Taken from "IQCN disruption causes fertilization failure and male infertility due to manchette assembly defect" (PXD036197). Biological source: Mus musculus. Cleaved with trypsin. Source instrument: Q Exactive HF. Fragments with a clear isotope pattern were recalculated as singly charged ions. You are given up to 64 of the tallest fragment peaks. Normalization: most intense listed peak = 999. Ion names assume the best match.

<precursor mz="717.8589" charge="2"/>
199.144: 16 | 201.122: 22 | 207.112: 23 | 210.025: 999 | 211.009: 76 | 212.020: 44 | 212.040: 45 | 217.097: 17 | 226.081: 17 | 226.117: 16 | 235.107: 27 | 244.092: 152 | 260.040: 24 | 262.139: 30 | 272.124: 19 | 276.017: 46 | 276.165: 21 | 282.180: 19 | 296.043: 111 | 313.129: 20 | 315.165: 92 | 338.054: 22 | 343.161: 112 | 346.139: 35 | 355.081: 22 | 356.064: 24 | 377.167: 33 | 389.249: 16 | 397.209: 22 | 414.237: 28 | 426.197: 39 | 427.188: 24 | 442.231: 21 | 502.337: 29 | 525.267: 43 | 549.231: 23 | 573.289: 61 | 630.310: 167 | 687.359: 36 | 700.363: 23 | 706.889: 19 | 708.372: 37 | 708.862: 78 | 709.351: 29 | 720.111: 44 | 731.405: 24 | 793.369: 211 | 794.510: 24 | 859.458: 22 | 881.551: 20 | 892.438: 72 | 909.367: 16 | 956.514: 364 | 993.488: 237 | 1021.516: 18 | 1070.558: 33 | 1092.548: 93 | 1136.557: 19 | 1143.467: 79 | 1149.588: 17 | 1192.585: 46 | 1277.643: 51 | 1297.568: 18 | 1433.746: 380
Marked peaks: y(9) 993.488 | y(7) 793.369 | y(6) 630.310 | b(3) 244.092 | b(4) 343.161 | y(10) 1092.548 | a(4) 315.165 | precursor-H2O^2 708.862 | y(8) 892.438 | y(5) 573.289 | b(6)-H2O 525.267 | y(3) 377.167 | y(2) 262.139 | precursor-NH3^2 709.351 | a(5) 414.237 | b(5) 442.231 | int GDV 272.124 | b(3)-H2O 226.081
Likeliest peptide: AGDVVTVYGPVDDK (confident)
Molecular formula: C63H99N15O23
Precursor error: -0.4 ppm
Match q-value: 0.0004
From protein: RIMS-binding protein 3 (Rimbp3, Q3V0F0)
Organism: Mus musculus
Order not fixed by the main ion series: A1-D3, P10-V11, D13-K14